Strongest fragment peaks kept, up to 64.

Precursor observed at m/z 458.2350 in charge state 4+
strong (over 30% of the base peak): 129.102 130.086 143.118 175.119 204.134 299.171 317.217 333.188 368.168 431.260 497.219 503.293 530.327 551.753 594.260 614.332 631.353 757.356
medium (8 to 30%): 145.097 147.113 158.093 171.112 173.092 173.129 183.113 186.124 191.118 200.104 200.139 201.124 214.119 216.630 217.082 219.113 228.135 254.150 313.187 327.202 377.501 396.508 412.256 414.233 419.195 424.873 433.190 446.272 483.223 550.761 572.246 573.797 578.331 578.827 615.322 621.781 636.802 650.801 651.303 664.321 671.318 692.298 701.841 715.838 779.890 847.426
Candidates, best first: {"ATVGVVGNEQHGLVNLGK with a calcium ion in place of two protons (+37.947 Da) (unlocalised)": 0.90}
Protein match: Large ribosomal subunit protein uL2 (rplB, A0AAX1K108); Location: 190-207; Organism: Streptococcus mutans
Identified fragments:
- y1-H2O, 129.102
- b12++, 594.260
- y2, 204.134
- y4, 431.260
- y5, 530.327
- y1-NH3, 130.086
- y3, 317.217
- b15++, 757.356
- y1, 147.113
- b13++ 13C, 651.303
- y15++, 779.890
- y2-H2O, 186.124
- b13++, 650.801
- a2, 145.097
- y13++, 701.841
- int(GVVG), 313.187
- y4-NH3, 414.233
- int(LVN), 327.202
- b2, 173.092
- b3-H2O, 254.150

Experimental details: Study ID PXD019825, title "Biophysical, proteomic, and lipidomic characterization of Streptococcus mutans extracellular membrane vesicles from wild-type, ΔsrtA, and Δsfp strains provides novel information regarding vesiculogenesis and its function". Source organism: Streptococcus mutans serotype C. Recorded for this sample: material: cytoplasmic membrane; medium: Terleckyj defined medium; genotype: wild type. The enzyme used for digestion was trypsin. Instrument | Q Exactive HF.